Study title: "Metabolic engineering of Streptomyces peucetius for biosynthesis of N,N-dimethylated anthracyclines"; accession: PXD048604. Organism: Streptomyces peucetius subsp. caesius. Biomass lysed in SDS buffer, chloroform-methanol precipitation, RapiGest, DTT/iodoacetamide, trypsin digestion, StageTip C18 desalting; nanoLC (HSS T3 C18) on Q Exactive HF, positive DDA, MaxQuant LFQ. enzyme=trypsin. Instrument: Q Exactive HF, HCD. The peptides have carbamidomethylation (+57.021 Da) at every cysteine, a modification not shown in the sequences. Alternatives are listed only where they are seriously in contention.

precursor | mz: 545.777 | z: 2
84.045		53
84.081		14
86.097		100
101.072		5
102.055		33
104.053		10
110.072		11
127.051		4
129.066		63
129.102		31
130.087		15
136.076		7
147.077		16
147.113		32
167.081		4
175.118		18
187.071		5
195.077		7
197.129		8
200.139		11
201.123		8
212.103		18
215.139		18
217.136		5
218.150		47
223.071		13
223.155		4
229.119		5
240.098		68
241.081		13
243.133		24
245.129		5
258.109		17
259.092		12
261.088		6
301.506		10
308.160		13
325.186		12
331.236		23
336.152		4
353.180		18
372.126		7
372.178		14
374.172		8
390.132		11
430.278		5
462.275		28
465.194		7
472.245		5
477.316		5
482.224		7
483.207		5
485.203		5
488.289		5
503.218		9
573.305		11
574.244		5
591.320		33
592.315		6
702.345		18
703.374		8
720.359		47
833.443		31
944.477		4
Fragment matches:
y1 +K 147.113
y2 +A 218.150
y3 +L 331.236
y4 +M 462.275
y5 +E 591.320
y6 +E 720.359
y7 +L 833.443
b2 +EQ 258.109
y1-H2O 129.102
y1-NH3 130.087
y2-H2O 200.139
y2-NH3 201.123
y5-H2O 573.305
y6-H2O 702.345
y8-NH3 944.477
y8-H2O 2+ 472.245
b2-H2O 240.098
b2-NH3 241.081
b3-H2O 353.180
b4-H2O 482.224
b4-NH3 483.207
a1 102.055
internal LE-CO 215.139
internal LE 243.133
internal EE 259.092
internal EM 261.088
internal LEE 372.178
internal EML 374.172
internal EEM 390.132
internal LEEM 503.218
imm(E-H2O) 84.045
imm(K-NH3) 84.081
imm(L/I) 86.097
imm(Q) 101.072
imm(M) 104.053
Top hit: EQLEEMLAK
Estimated confidence: 99%
Mods: none
Calculated mass: 1089.5376 Da
Bonds covered: 7 of 8
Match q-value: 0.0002
Protein match: ATP-dependent Clp protease proteolytic subunit (clpP, A0ABY6I8N9)
Measured neutral mass: 1089.539 Da
Residues the ladder does not order: E1-Q2